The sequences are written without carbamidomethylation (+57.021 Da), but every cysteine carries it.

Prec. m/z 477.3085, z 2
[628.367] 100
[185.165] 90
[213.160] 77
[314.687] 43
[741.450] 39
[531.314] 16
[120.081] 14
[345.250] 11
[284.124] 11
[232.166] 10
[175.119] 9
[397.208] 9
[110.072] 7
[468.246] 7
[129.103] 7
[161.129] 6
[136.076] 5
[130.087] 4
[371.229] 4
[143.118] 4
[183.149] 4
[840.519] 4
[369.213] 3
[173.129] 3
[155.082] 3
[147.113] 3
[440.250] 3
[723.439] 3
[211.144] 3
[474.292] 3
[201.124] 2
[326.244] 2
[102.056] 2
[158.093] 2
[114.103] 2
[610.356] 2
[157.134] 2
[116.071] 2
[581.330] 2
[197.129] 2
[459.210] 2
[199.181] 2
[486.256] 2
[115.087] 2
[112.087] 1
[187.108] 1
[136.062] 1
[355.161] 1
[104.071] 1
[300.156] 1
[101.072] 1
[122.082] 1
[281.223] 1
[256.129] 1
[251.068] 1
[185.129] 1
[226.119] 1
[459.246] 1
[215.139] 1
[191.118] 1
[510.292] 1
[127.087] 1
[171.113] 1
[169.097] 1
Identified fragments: no assignments
Putative peptide: unknown

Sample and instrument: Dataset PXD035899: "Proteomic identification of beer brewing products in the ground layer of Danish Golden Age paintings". Palaeoproteomic analysis of the ground layer of canvas paintings from the Danish Golden Age, to identify the protein-based materials used. Samples from ten paintings were digested and measured by LC-MS/MS alongside laboratory blanks, and the data were also processed with a metabolomics workflow. Experimental condition: material: painting ground layer (canvas). Protease: trypsin. Peptides were fragmented with HCD and the spectra were recorded on Q Exactive HF.